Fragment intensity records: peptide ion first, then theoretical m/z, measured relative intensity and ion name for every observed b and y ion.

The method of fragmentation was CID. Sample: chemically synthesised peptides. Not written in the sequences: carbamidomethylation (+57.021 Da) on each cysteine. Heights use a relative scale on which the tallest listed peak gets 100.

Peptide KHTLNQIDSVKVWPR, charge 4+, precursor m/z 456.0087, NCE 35
175.119  5 (y1), 184.108  1 (b3++), 198.783  1 (b5+++)
229.143  2 (y5+++), 240.650  3 (b4++), 262.166  1 (y6+++)
266.161  9 (b2), 272.172  15 (y2), 279.163  9 (y4++)
279.164  9 (b7+++), 291.176  1 (y7+++), 297.672  9 (b5++)
317.507  1 (b8+++), 329.519  1 (y8+++), 343.211  11 (y5++)
361.701  17 (b6++), 367.209  8 (b3), 367.213  8 (y9+++)
379.540  4 (b10+++), 392.745  4 (y6++), 409.900  13 (y10+++)
418.243  26 (b7++), 422.238  5 (b11+++), 436.261  26 (y7++)
447.914  39 (y11+++), 458.251  1 (y3), 480.293  8 (b4)
493.775  84 (y8++), 519.272  3 (b9++), 519.291  3 (y13+++)
549.639  2 (b14+++), 550.317  100 (y9++), 557.319  17 (y4)
564.978  5 (y14+++), 594.336  4 (b5), 614.346  22 (y10++)
682.388  1 (b12++), 685.414  5 (y5), 722.394  6 (b6)
775.428  1 (b13++), 778.433  1 (y13++), 784.483  1 (y6)
823.954  1 (b14++), 835.478  1 (b7), 871.515  1 (y7)
950.505  1 (b8), 986.542  1 (y8), 1037.537  1 (b9)
1099.626  1 (y9), 1136.606  1 (b10)

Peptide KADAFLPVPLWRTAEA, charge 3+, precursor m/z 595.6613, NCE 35
200.139  1 (b2), 219.098  2 (y2), 290.135  1 (y3)
315.166  1 (b3), 323.682  1 (b6++), 367.185  1 (y6++)
372.208  15 (b7++), 386.203  1 (b4), 391.182  2 (y4)
421.742  10 (b8++), 470.269  5 (b9++), 472.253  100 (y8++)
521.788  1 (y9++), 526.811  6 (b10++), 533.272  2 (b5)
547.283  3 (y5), 570.314  5 (y10++), 619.850  4 (b11++)
626.856  1 (y11++), 646.356  11 (b6), 697.901  5 (b12++)
700.390  1 (y12++), 733.363  8 (y6), 735.909  1 (y13++)
743.409  1 (b7), 748.425  2 (b13++), 783.943  30 (b14++)
793.422  1 (y14++), 828.941  1 (y15++), 842.477  40 (b8)
846.447  2 (y7), 848.464  19 (b15++), 939.530  1 (b9)
943.500  18 (y8), 1042.568  1 (y9), 1052.614  1 (b10)
1139.621  1 (y10), 1252.705  1 (y11)

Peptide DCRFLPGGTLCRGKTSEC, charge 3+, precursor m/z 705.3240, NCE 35
216.587  1 (b3++), 276.065  3 (b2), 290.121  8 (b4++)
308.091  3 (y2), 341.147  2 (y6++), 346.663  1 (b5++)
395.123  6 (y3), 395.189  6 (b6++), 419.198  2 (y7++)
432.166  4 (b3), 452.211  2 (b8++), 496.171  6 (y4)
499.213  3 (y8++), 502.735  8 (b9++), 555.755  5 (y9++)
559.277  7 (b10++), 579.234  9 (b4), 606.279  5 (y10++)
639.292  5 (b11++), 681.287  13 (y6), 692.318  30 (b5)
711.827  6 (y13++), 717.342  9 (b12++), 745.853  6 (b13++)
768.369  9 (y14++), 789.371  5 (b6), 809.901  55 (b14++)
837.388  13 (y7), 841.903  18 (y15++), 846.393  16 (b7)
860.424  10 (b15++), 903.414  12 (b8), 903.941  12 (b16++)
919.954  5 (y16++), 968.462  100 (b17++), 997.419  9 (y8)
1004.462  9 (b9), 1110.503  3 (y9), 1117.546  4 (b10)
1211.551  1 (y10), 1268.572  1 (y11), 1277.577  1 (b11)
1325.594  1 (y12), 1422.646  1 (y13), 1433.678  1 (b12)
1490.699  1 (b13)

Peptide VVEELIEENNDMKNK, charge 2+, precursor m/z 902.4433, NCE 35
261.156  4 (y2), 328.187  4 (b3), 389.251  6 (y3)
432.206  1 (y7++), 457.229  12 (b4), 496.727  1 (y8++)
520.291  23 (y4), 561.248  1 (y9++), 570.313  25 (b5)
617.790  4 (y10++), 635.318  9 (y5), 674.332  7 (y11++)
683.397  19 (b6), 738.854  16 (y12++), 749.361  13 (y6)
772.369  1 (b13++), 803.375  38 (y13++), 812.440  14 (b7)
829.391  4 (b14++), 852.909  11 (y14++), 863.404  35 (y7)
941.483  9 (b8), 992.447  47 (y8), 1055.526  5 (b9)
1121.489  100 (y9), 1169.568  3 (b10), 1234.573  62 (y10)
1284.595  10 (b11), 1347.657  19 (y11), 1415.636  8 (b12)
1476.700  6 (y12), 1543.731  4 (b13), 1605.742  6 (y13)
1657.774  7 (b14), 1704.811  1 (y14)

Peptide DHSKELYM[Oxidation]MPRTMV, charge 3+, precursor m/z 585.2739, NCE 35
249.127  2 (y2), 253.093  25 (b2), 299.135  3 (b5++)
302.168  7 (y5++), 340.125  5 (b3), 350.174  2 (y3)
367.688  5 (y6++), 437.209  12 (b7++), 468.220  23 (b4)
506.276  8 (y4), 510.726  15 (b8++), 522.737  18 (y8++)
576.247  73 (b9++), 579.279  57 (y9++), 597.263  2 (b5)
603.328  85 (y5), 624.773  1 (b10++), 702.824  7 (b11++)
707.848  10 (y11++), 710.347  10 (b6), 734.369  37 (y6)
751.364  100 (y12++), 753.347  15 (b12++), 818.868  32 (b13++)
819.894  22 (y13++), 873.410  5 (b7), 881.404  24 (y7)
1020.445  1 (b8), 1044.468  3 (y8), 1151.486  2 (b9)
1157.552  2 (y9), 1286.594  1 (y10)